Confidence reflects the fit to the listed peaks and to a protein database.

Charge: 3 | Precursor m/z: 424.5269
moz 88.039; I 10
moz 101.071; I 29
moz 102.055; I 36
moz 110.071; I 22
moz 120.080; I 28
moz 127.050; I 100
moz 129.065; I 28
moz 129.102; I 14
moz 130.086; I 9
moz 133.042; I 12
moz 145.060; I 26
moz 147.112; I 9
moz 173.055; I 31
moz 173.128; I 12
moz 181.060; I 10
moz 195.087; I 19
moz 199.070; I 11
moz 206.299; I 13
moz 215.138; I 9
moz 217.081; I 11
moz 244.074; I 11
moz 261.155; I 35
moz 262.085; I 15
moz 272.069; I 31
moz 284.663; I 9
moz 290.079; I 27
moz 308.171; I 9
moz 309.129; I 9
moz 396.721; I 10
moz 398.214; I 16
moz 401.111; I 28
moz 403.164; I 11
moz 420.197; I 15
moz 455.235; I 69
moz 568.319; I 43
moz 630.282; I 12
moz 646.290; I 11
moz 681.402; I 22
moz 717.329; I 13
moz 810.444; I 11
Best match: GDEC[Carbamidomethyl]ELLGHNK
Match probability: 99%
Modified residues: carbamidomethylation on C4; Chemical formula: C51H82N16O20S; Calculated monoisotopic mass: 1270.5612 Da; Error: -1.8 ppm; Explained intensity: 49%; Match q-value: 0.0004; Taxon: Mus musculus; Observed mass: 1270.559 Da; Order not fixed by the main ion series: G1-D2, E3-C4
Peak labels: 147.112 -> y1, 261.155 -> y2, 398.214 -> y3, 455.235 -> y4, 568.319 -> y5, 284.663 -> y5(2+), 681.402 -> y6, 810.444 -> y7, 173.055 -> b2, 129.102 -> y1-H2O, 130.086 -> y1-NH3, 396.721 -> y7-H2O(2+), 145.060 -> a2, 308.171 -> int. LGH, 309.129 -> int. GHN, 403.164 -> int. C[Carbamidomethyl]EL, 88.039 -> imm(D), 102.055 -> imm(E), 110.071 -> imm(H), 133.042 -> imm(C(cam))

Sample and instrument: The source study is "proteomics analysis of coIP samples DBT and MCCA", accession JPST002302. Derived from Mus musculus. Experimental condition: treatment: anti-DBT antibody pull-down. Protease: trypsin. Spectra were recorded on Q Exactive using HCD fragmentation.